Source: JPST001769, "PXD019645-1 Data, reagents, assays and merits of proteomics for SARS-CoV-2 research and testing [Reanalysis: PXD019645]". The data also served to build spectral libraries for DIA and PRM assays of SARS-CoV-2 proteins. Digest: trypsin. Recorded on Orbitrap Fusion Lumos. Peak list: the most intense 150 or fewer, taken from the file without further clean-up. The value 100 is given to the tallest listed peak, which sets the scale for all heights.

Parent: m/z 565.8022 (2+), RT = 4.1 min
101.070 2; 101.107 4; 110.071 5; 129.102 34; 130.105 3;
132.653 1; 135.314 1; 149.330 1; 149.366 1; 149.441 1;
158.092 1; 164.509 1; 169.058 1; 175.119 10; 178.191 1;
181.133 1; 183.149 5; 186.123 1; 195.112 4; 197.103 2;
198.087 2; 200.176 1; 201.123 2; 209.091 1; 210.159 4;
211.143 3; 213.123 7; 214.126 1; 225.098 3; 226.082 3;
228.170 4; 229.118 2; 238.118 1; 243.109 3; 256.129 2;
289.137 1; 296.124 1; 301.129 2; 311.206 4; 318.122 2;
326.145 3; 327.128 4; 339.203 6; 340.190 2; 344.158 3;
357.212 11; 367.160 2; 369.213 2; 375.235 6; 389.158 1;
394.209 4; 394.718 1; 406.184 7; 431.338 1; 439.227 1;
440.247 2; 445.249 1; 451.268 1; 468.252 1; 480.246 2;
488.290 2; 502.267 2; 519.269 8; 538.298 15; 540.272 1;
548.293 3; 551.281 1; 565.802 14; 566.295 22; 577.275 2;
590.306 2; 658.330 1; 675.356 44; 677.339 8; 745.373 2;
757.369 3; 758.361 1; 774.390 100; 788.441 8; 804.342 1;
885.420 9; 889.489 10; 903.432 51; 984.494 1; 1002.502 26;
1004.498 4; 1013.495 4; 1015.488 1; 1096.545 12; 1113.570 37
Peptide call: KVEPSALAC[Carbamidomethyl]R
Match confidence: 0.99
Mods: carbamidomethylation on C9; Formula: C47H83N15O15S; Calculated mass: 1129.5914 Da; Cleavages seen: 8 of 9; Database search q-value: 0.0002
Assignments: a1 (101.107); y1-NH3 (158.092); y1 (175.119); a2 (200.176); int VE-CO (201.123); b2-H2O (210.159); b2-NH3 (211.143); b2 (228.170); int VE (229.118); int PSA-H2O (238.118); int PSA (256.129); y2-NH3 (318.122); b3-H2O (339.203); b3 (357.212); int PSAL (369.213); y3-NH3 (389.158); y3 (406.184); int PSALA (440.247); y4 (519.269); precursor++ (565.802); y5 (590.306); y6 (677.339); y7-NH3 (757.369); y7 (774.390); y8-H2O (885.420); y8 (903.432); y9-H2O (984.494); y9 (1002.502)